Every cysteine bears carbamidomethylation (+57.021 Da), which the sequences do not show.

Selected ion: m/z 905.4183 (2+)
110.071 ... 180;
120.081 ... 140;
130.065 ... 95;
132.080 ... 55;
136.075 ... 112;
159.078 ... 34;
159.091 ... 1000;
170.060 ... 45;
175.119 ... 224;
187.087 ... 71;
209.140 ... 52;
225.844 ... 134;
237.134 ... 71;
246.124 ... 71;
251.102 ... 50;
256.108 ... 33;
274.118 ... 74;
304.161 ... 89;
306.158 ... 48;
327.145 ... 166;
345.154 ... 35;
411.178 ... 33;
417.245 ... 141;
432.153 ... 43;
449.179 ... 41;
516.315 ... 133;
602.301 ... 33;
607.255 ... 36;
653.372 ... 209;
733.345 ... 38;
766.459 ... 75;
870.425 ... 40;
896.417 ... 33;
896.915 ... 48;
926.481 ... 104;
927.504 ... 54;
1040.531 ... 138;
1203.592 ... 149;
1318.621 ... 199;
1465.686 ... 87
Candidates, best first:
#1 ASWFDYNCIHVIER (0.99)
Modifications: only the fixed ones | Calculated monoisotopic mass: 1808.8304 Da | Explained intensity: 86% | Bonds covered: 12 of 13 | Source protein: SWI/SNF complex subunit SMARCC1 (SMARCC1, Q92922) | Residues: 455-468 | Organism: Homo sapiens | Observed mass: 1808.822 Da | Termini: one end was not made by the enzyme
Assigned peaks: y1 = 175.12, y2 = 304.16, y3 = 417.25, y4 = 516.32, y5 = 653.37, y6 = 766.46, y7 = 926.48, y8 = 1040.53, y9 = 1203.59, y9(2+) = 602.30, y10 = 1318.62, y11 = 1465.69, y11(2+) = 733.35, b2 = 159.08, b3 = 345.15, b5 = 607.26, b3-18 = 327.15, precursor-18(2+) = 896.42, precursor-17(2+) = 896.92, HV-28 internal = 209.14, HV internal = 237.13, SW-28 internal = 246.12, SW-18 internal = 256.11, SW internal = 274.12, CIH internal = 411.18, WFD internal = 449.18, imm(H) = 110.07, imm(F) = 120.08, imm(Y) = 136.08, imm(W) = 159.09

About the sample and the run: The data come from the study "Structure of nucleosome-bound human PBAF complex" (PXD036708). Species: Homo sapiens. Sample conditions: strain: Expi293F; material: purified recombinant PBAF complex bound to acetylated nucleosome; treatment: DSS cross-linking with ADP-BeF3. Proteins were proteolysed with trypsin. The mass spectrometer used was Q Exactive, with HCD as the fragmentation method.